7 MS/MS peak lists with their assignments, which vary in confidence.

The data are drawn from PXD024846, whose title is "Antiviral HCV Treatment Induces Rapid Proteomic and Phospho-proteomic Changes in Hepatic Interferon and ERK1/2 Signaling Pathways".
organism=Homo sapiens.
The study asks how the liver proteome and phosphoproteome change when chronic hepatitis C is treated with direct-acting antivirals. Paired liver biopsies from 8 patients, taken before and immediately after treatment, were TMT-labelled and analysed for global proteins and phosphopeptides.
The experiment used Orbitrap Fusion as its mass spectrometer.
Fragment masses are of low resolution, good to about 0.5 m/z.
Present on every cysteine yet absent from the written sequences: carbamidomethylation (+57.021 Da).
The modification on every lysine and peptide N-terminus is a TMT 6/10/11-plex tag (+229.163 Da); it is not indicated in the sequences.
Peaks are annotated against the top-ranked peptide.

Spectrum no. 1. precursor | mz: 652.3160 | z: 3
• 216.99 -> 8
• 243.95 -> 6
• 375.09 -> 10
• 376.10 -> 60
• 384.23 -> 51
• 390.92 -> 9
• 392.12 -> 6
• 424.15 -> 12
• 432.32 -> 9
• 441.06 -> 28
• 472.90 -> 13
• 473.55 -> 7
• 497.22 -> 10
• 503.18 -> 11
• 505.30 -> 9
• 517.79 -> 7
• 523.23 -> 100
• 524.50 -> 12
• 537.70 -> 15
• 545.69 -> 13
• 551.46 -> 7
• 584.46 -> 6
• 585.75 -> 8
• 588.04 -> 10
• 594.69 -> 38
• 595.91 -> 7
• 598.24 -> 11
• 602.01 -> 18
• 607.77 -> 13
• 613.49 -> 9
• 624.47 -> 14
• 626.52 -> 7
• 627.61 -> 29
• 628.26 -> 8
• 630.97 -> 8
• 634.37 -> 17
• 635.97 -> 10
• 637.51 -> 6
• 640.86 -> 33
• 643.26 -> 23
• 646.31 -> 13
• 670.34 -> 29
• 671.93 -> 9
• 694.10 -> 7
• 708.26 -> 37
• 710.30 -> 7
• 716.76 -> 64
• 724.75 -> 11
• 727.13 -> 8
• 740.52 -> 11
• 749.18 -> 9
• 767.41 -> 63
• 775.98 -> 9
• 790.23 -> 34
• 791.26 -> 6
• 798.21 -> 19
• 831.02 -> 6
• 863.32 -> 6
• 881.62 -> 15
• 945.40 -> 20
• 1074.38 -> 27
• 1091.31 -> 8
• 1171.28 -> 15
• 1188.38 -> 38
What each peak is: [(376.10, "y1 +K"), (523.23, "y2 +F"), (670.34, "y3 +F"), (767.41, "y4 +P"), (384.23, "y4(2+)"), (881.62, "y5 +N"), (671.93, "y9(2+)"), (727.13, "b4"), (798.21, "b5 +A"), (945.40, "b6 +F"), (1074.38, "b7 +E"), (537.70, "b7(2+)"), (1188.38, "b8 +N"), (594.69, "b8(2+)"), (643.26, "b9(2+) +P"), (716.76, "b10(2+) +F"), (790.23, "b11(2+) +F"), (505.30, "y2-18"), (863.32, "y5-18"), (710.30, "b4-17"), (424.15, "b6-98(2+)"), (545.69, "b8-98(2+)"), (585.75, "b8-18(2+)"), (634.37, "b9-18(2+)"), (646.31, "p-18(3+)")]
Peptide matches: {"S[+79.9663]TDNAFENPFFK": 0.70, "ST[+79.9663]DNAFENPFFK": 0.25}
The peaks do not settle the modification site.
Protein: Disabled homolog 2 (DAB2, P98082)

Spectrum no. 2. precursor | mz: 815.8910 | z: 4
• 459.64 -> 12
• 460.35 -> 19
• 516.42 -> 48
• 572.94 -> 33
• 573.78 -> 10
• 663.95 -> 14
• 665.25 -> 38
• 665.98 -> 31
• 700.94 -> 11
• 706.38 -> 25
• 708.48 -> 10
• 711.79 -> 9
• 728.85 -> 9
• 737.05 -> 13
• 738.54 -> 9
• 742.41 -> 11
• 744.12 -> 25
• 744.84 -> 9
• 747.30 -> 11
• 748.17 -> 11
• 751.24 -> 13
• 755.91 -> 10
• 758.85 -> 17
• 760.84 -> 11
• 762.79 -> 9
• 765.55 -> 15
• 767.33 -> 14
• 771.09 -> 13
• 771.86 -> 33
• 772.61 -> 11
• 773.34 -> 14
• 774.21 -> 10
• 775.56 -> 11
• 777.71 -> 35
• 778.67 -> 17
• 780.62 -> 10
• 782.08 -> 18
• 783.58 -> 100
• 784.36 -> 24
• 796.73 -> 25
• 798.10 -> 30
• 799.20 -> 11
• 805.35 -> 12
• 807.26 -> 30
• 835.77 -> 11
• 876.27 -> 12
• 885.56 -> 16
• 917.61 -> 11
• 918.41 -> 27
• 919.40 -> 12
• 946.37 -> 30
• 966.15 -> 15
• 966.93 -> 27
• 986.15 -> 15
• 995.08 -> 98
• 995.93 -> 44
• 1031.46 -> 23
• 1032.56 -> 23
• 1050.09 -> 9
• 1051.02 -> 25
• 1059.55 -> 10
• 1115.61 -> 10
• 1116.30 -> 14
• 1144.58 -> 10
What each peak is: [(995.08, "y15(2+)"), (1115.61, "y17(2+) +LQ"), (805.35, "b6"), (918.41, "b7 +L"), (1144.58, "b9 +IL"), (572.94, "b9(2+)"), (516.42, "a3"), (1031.46, "b8 or b17(2+)"), (919.40, "b7 isotope")]
Peptide matches: {"VQSGM[+15.9949]GLILQGYES[+79.9663]GSEEEGEIHEK": 0.80, "VQSGM[+15.9949]GLILQGYESGS[+79.9663]EEEGEIHEK": 0.10}
The peaks do not settle the modification site.
Protein: Serine/threonine-protein kinase PRP4 homolog (PRP4K, Q13523)

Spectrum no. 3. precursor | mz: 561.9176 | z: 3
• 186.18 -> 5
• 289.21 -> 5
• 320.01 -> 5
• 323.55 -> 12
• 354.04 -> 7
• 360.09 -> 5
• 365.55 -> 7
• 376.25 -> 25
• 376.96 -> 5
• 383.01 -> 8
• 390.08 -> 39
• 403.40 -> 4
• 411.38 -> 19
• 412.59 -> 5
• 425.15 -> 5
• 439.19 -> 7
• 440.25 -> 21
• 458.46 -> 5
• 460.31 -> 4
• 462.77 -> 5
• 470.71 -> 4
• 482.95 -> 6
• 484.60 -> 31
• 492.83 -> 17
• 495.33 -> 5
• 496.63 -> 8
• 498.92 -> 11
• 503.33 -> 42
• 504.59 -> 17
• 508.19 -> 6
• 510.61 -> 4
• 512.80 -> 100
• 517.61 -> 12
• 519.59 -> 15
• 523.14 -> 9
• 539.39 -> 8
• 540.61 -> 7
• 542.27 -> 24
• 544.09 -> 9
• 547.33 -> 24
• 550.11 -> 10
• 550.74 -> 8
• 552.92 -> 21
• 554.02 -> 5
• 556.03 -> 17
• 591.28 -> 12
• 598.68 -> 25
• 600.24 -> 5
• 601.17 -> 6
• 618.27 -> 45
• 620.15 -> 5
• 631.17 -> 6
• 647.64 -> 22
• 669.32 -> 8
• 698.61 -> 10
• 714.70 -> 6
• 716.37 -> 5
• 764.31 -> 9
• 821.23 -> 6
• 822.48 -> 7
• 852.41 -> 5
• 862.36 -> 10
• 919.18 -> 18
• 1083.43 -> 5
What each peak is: [(289.21, "y2 +NR"), (390.08, "y3 +T"), (503.33, "y4 +L"), (618.27, "y5 +D"), (822.48, "y7 +GF"), (440.25, "y8(2+) +G"), (862.36, "b5"), (919.18, "b6 +G"), (460.31, "b6(2+)"), (591.28, "b8(2+) +FD"), (647.64, "b9(2+) +L"), (698.61, "b10(2+) +T"), (600.24, "y5-18"), (764.31, "b5-98"), (821.23, "b6-98"), (411.38, "b6-98(2+)"), (484.60, "b7-98(2+)"), (1083.43, "b8-98"), (542.27, "b8-98(2+)"), (598.68, "b9-98(2+)"), (556.03, "p-18(3+)")]
Peptide matches: {"TCS[+79.9663]FGGFDLTNR": 0.50, "T[+79.9663]CSFGGFDLTNR": 0.50}
The peaks do not settle the modification site.
Protein: SAM and SH3 domain-containing protein 1 (SASH1, O94885)

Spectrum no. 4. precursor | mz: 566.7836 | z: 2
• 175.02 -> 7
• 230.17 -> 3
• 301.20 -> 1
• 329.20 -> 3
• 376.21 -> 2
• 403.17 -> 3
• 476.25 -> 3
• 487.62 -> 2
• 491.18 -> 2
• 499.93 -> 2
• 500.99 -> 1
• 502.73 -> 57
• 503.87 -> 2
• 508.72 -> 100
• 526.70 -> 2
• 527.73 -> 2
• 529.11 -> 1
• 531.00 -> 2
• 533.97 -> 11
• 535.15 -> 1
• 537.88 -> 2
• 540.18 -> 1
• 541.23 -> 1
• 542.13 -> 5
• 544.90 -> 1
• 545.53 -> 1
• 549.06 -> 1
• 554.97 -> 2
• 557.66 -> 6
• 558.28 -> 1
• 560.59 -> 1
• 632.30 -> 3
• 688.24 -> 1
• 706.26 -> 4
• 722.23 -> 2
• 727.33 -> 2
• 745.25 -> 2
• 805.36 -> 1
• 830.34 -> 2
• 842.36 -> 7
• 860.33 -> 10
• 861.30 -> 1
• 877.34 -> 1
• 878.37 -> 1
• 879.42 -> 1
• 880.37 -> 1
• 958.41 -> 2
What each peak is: no ion series assigned
Peptide matches: unknown

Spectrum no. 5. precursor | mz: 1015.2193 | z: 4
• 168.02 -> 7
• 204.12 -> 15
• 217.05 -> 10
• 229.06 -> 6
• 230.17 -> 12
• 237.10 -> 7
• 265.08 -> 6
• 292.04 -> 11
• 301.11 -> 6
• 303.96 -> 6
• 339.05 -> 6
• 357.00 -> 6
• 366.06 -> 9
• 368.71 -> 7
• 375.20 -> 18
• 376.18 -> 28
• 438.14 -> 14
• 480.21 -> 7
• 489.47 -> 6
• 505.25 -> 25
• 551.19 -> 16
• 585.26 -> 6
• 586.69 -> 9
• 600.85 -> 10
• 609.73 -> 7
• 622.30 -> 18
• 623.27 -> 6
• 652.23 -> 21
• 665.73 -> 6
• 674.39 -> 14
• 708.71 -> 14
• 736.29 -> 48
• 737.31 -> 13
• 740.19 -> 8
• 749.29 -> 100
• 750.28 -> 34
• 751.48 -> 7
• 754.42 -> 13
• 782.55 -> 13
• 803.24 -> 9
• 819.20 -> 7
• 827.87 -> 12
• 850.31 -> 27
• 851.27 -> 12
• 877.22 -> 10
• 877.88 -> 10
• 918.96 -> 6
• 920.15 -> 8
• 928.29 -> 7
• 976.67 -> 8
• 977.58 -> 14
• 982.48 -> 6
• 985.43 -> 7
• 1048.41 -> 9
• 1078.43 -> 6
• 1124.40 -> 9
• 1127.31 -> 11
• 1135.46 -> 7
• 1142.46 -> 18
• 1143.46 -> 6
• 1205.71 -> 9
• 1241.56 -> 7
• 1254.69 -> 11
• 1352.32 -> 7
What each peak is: [(376.18, "y1 +K"), (505.25, "y2 +E"), (652.23, "y3 +F"), (749.29, "y4 +P"), (375.20, "y4(2+)"), (850.31, "y5 +T"), (1142.46, "y7 +EY"), (1241.56, "y8 +V"), (301.11, "b1 +A"), (438.14, "b2 +H"), (551.19, "b3 +I"), (622.30, "b4 +A"), (736.29, "b5 +N"), (368.71, "b5(2+)"), (1048.41, "b9"), (803.24, "b13(2+)"), (976.67, "b16(2+) +FVT"), (1127.31, "b19(2+) +DNA"), (1124.40, "y7-18"), (609.73, "b11-98(2+)"), (674.39, "b12-98(2+)"), (754.42, "b13-98(2+)"), (827.87, "b14-98(2+)"), (928.29, "b16-98(2+)"), (985.43, "b17-98(2+)"), (1078.43, "b19-98(2+)"), (1135.46, "b20-98(2+)"), (877.22, "b15-98(2+) or b14(2+)"), (623.27, "b4 isotope"), (737.31, "b5 isotope"), (750.28, "y4 isotope"), (851.27, "y5 isotope"), (1143.46, "y7 isotope")]
Peptide matches: {"AHIANPSGAS[+79.9663]TECFVTDNADGTYQVEYTPFEK": 0.60, "AHIANPSGAST[+79.9663]ECFVTDNADGTYQVEYTPFEK": 0.30, "AHIANPS[+79.9663]GASTECFVTDNADGTYQVEYTPFEK": 0.05}
The peaks do not settle the modification site.
Protein: Filamin-B (FLNB, O75369)

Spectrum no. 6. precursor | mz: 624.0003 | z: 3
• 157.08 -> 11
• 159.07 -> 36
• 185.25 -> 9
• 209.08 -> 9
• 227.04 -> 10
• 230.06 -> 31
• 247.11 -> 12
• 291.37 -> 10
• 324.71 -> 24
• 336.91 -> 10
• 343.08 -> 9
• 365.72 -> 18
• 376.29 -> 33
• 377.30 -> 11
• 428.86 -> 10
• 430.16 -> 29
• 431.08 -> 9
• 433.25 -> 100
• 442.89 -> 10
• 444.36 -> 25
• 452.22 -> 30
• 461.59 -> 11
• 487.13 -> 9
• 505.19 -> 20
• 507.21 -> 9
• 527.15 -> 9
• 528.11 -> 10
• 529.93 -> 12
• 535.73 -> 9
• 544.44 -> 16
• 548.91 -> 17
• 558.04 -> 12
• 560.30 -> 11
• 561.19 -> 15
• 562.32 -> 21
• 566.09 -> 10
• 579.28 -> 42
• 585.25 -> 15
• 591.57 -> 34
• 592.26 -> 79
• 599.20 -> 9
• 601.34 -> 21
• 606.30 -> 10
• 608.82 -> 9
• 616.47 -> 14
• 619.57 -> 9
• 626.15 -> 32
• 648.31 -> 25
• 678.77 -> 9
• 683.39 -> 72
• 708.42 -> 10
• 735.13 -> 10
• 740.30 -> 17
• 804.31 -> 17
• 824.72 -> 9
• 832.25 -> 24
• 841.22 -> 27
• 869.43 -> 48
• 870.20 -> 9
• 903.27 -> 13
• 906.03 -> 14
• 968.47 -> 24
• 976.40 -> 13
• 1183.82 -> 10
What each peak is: [(376.29, "y1 +K"), (433.25, "y2 +G"), (561.19, "y3 +Q"), (648.31, "y4 +S"), (324.71, "y4(2+)"), (430.16, "b2 +LS"), (683.39, "b5 +PVG"), (869.43, "b6 +W"), (968.47, "b7 +V"), (606.30, "b10-98(2+)"), (591.57, "p-98(3+)"), (159.07, "imm. W"), (377.30, "y1 isotope"), (431.08, "b2 isotope")]
Peptide matches: {"LSPVGWVS[+79.9663]SSQGK": 0.60, "LSPVGWVSS[+79.9663]SQGK": 0.40}
The peaks do not settle the modification site.
Protein: Cdc42 effector protein 1 (CDC42EP1, Q00587)

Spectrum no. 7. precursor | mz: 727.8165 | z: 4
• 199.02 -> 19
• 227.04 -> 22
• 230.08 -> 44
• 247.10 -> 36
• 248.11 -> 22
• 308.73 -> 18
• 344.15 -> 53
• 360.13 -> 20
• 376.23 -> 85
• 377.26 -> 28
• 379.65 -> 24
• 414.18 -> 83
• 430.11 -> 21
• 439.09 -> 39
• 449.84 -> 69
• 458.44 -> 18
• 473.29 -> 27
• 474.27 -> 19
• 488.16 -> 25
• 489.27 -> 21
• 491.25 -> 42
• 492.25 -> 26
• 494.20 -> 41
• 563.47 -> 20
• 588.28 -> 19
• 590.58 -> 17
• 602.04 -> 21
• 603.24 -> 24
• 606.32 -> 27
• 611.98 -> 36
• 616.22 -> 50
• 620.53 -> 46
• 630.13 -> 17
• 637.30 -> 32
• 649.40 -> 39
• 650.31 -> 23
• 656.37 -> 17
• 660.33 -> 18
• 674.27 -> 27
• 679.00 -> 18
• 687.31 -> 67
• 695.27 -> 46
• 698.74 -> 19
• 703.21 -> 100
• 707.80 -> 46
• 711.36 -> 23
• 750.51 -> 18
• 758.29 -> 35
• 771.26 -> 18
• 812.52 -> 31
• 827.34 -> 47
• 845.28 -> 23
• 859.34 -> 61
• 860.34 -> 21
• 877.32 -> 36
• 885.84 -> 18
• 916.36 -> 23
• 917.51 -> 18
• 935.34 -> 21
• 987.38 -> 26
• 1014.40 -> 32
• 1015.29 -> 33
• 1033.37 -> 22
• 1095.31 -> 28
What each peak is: [(376.23, "y1 +K"), (491.25, "y2 +D"), (606.32, "y3 +D"), (616.22, "b3 +EEQ"), (687.31, "b4 +A"), (758.29, "b5 +A"), (845.28, "b6 +S"), (916.36, "b7 +A"), (987.38, "b8 +A"), (473.29, "y2-18"), (877.32, "y6-98"), (1033.37, "y8-98"), (827.34, "b6-18"), (488.16, "b2 or y6(2+)"), (588.28, "a3 or y3-18"), (703.21, "p-98(4+)"), (377.26, "y1 isotope")]
Peptide matches: {"EEQAASAAAEDTCDVGVSS[+79.9663]DDDK": 0.55, "EEQAASAAAEDTCDVGVS[+79.9663]SDDDK": 0.40}
The peaks do not settle the modification site.
Protein: Phosphatidate phosphatase LPIN2 (LPIN2, Q92539)